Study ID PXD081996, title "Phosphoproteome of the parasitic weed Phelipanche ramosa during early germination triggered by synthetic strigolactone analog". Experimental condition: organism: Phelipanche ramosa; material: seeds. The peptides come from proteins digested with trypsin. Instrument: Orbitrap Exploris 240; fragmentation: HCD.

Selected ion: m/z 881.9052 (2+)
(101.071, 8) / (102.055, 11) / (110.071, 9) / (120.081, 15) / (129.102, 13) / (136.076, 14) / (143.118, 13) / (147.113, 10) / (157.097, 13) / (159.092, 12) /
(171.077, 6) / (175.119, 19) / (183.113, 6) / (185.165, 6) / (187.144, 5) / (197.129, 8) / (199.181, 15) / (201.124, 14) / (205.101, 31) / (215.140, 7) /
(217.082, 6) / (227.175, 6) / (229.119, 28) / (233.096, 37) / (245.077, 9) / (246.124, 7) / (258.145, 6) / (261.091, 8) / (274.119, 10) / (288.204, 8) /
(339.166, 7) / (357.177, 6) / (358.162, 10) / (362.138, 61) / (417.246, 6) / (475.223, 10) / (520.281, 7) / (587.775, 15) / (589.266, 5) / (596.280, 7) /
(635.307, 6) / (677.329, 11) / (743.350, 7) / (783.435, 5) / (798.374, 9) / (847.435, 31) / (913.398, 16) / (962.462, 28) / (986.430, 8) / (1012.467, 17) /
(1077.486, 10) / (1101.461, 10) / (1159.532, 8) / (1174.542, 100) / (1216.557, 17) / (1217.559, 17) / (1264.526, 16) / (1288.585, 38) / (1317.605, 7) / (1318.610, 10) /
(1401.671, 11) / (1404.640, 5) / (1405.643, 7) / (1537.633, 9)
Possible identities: {"TMEINPDN(+0.98)GIMEELR": "99%"}
Modifications: deamidation on N8
Formula: C72H119N19O28S2
Calculated mass: 1761.7913 Da
Precursor error: +2.6 ppm
Bond coverage: 11 of 14
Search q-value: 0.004
Peaks accounted for: Imm-E 102.055; y1 175.119; a2 205.101; b2 233.096; internal ME 261.091; y2 288.204; internal EIN-H2O 339.166; internal EIN 357.177; b3 362.138; y3 417.246; b4 475.223; y10++ 587.775; b5 589.266; y5 677.329; y7 847.435; y8 962.462; y9 1077.486; y10 1174.542; y11 1288.585; y12 1401.671